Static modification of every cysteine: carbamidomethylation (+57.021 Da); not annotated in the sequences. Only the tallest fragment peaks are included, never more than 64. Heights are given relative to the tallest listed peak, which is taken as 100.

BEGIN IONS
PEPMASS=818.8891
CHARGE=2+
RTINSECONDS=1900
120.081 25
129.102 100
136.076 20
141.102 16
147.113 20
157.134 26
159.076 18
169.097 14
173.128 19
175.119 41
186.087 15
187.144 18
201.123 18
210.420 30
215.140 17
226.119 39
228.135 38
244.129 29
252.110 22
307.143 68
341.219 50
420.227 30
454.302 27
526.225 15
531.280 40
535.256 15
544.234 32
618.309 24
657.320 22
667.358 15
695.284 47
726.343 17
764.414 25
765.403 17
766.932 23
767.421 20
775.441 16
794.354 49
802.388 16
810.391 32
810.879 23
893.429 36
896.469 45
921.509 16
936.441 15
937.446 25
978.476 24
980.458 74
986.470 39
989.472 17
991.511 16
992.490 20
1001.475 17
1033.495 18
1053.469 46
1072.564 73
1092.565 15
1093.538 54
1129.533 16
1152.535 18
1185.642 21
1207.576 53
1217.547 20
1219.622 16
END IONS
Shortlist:
1) DADKNLSVVCDICK - 0.99
PTMs: only the fixed ones
Error: +2.4 ppm
Intensity explained: 36%
Bonds covered: 10 of 13
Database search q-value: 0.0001
Protein match: Uncharacterized protein (TGGT1_284630, S7W2W4)
Protein positions: 29-42
Protein's organism: Toxoplasma gondii
Marked peaks: 129.102 [y1-H2O]; 147.113 [y1]; 159.076 [a2]; 307.143 [y2]; 420.227 [y3]; 526.225 [b5-H2O]; 535.256 [y4]; 544.234 [b5]; 657.320 [b6]; 695.284 [y5]; 726.343 [b7-H2O]; 794.354 [y6]; 893.429 [y7]; 980.458 [y8]; 1093.538 [y9]; 1207.576 [y10]; 1217.547 [b11]

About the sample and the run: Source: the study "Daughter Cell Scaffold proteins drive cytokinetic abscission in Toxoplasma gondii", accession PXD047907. The biological source of the sample is Toxoplasma gondii GT1. Sample details: material: tachyzoites. Proteolysis: trypsin. Mass spectrometer: Q Exactive.